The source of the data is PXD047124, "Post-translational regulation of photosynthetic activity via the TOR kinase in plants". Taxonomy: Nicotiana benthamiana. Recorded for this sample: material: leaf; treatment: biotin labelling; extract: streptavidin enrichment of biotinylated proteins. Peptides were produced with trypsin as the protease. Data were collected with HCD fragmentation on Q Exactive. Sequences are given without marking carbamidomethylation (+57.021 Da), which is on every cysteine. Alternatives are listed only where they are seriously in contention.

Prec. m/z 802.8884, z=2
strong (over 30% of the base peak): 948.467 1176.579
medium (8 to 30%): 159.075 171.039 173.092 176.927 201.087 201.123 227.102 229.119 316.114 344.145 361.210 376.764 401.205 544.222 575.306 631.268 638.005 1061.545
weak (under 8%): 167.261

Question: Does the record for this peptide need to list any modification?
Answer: No, none to report.

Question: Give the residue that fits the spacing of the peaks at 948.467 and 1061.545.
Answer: A difference of 113.078 is observed; it matches leucine or isoleucine (L/I), residue mass 113.084.

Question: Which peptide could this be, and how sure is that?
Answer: AEDLDLPEFDVVDK
Match confidence: secure, 99%

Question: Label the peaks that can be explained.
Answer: a(2) = 173.092, b(2) = 201.087, internal DL-CO = 201.123, internal PE = 227.102, internal DL = 229.119, b(3) = 316.114, internal DLD = 344.145, y(3) = 361.210, b(5) = 544.222, y(5) = 575.306, y(8) = 948.467, y(9) = 1061.545, y(10) = 1176.579